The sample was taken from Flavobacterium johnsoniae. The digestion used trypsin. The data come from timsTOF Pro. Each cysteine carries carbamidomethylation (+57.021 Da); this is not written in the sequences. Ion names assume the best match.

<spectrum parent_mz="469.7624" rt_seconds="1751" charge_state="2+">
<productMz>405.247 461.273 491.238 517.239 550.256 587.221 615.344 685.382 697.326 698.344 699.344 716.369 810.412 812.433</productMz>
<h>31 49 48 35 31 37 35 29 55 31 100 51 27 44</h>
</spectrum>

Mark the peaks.
- b3, 405.247
- y4-NH3, 517.239
- y5, 697.326
- y6, 810.412

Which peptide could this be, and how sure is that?
  KIYMLDR (prob. 95%)

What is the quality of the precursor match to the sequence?
The calculated m/z is 469.7600, so the error is +5.0 ppm.

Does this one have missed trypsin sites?
1 skipped, after K1.

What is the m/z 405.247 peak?
The ion b3 accounts for m/z 405.247: the first 3 residues (KIY), charge 1+.